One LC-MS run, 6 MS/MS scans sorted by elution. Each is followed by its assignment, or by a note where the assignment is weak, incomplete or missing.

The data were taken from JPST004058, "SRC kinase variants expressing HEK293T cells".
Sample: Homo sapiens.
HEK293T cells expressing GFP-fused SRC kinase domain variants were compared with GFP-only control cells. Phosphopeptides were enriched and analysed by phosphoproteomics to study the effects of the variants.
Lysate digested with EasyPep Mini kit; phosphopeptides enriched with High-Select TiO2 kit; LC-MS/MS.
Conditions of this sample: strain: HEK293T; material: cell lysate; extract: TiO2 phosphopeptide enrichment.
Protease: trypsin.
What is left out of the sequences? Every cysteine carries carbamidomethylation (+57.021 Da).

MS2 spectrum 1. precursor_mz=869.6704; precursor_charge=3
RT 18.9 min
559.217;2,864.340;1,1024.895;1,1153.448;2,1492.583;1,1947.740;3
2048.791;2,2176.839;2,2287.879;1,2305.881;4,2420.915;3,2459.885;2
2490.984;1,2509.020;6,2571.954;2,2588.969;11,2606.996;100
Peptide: WDEQTSNTKGDDDEES[+79.9663]DEEAVK (0.80); else WDEQTS[+79.9663]NTKGDDDEESDEEAVK (0.05)
From protein: U4/U6 small nuclear ribonucleoprotein Prp3 (PRPF3, O43395) | Organism: Homo sapiens | Measured neutral mass: 2605.989 Da
Matched peaks (first sequence):
prec	2606.996
y20	2305.881
y17	1947.740
y21	2420.915
y20 2+	1153.448
y19	2176.839
y18	2048.791
b4	559.217
y18 2+	1024.895
y20-H2O	2287.879
b13	1492.583

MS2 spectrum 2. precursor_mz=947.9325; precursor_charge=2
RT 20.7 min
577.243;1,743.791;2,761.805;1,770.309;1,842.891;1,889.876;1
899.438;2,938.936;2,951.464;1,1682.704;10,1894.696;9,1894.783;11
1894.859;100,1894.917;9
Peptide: LVPVHY[+79.9663]DETEAEREK (0.55)
Measured neutral mass: 1893.850 Da
Matched peaks:
prec	1894.859
y13	1682.704
y11 2+	743.791
prec-H2O 2+	938.936

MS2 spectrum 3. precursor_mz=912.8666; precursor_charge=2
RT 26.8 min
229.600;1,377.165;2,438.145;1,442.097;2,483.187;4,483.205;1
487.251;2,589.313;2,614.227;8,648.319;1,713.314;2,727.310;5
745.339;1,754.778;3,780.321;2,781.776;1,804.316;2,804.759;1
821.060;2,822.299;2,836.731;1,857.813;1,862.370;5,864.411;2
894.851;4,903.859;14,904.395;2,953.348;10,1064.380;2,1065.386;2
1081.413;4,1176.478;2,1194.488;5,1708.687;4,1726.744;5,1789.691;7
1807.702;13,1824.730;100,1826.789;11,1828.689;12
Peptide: QGAENMIQMY[+79.9663]SNGSSK (0.70); else QGAENMIQMYSNGSS[+79.9663]K (0.10); else QGAENMIQMYSNGS[+79.9663]SK (0.05)
From protein: Serine/threonine-protein kinase N2 (PKN2, Q16513) | Organism: Homo sapiens | Measured neutral mass: 1823.719 Da
Matched peaks (first sequence):
prec	1824.730
prec-H2O 2+	903.859
y8	953.348
b6-NH3	614.227
b7-NH3	727.310
y10	1194.488
b5-NH3	483.187
y9	1081.413
y9-NH3 M+1	1065.386
y9-NH3	1064.380
y7	822.299
y10-H2O	1176.478

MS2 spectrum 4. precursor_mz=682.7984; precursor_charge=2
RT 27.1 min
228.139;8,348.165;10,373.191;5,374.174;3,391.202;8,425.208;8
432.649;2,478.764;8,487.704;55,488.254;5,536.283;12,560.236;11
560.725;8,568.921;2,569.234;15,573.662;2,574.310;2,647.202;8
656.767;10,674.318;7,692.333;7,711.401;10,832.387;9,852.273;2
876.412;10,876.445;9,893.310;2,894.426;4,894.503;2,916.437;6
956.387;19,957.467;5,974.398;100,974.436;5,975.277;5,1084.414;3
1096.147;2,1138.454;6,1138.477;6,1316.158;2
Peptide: NLYPSSS[+79.9663]PYTR (0.75); else NLYPSS[+79.9663]SPYTR (0.20)
From protein: Protein SGT1 homolog (SUGT1, Q9Y2Z0) | Organism: Homo sapiens | Measured neutral mass: 1363.582 Da
Matched peaks (first sequence):
y8	974.398
y8 2+	487.704
y8-H2O	956.387
y9 2+	569.234
y4	536.283
y9-H2O 2+	560.236
y8-H3PO4	876.412
b3	391.202
y9-NH3 2+	560.725
b2	228.139
y6-H3PO4	692.333
b3-H2O	373.191
b4	488.254
b3-NH3	374.174

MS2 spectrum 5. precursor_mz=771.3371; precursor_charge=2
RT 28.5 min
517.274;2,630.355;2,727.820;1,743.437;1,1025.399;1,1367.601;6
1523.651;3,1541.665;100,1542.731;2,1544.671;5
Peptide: SSHY[+79.9663]DELLAAEAR (0.90)
Theoretical neutral mass: 1540.6559 Da | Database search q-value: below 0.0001 | From protein: Staphylococcal nuclease domain-containing protein 1 (SND1, Q7KZF4) | Organism: Homo sapiens | Measured neutral mass: 1540.660 Da | Order taken from the database: H3-E6, A9-R13
Matched peaks:
prec	1541.665
y11	1367.601
y6	630.355
y5	517.274
y12 2+	727.820
y7	743.437
b8	1025.399

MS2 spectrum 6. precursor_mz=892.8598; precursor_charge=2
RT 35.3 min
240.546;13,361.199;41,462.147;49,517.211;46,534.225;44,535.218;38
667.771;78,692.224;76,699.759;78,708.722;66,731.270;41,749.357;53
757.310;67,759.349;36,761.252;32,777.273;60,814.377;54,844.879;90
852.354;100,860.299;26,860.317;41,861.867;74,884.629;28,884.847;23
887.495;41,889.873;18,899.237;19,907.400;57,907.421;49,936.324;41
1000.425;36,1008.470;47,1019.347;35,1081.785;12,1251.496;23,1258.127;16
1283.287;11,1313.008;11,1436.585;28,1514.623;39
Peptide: GTDIM[+15.9949]Y[+79.9663]TGTLDCWR (0.90)
Theoretical neutral mass: 1783.6947 Da | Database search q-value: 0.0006 | From protein: ADP/ATP translocase 2 (SLC25A5, P05141) | Organism: Homo sapiens | Measured neutral mass: 1783.705 Da | Order taken from the database: G1-I4, G8-C12, W13-R14
Matched peaks:
y10-CH4SO 2+	667.771
y10 2+	699.759
y7	907.400
y8	1008.470
b5	534.225
y2	361.199
b7-H2O	860.299
y9	1251.496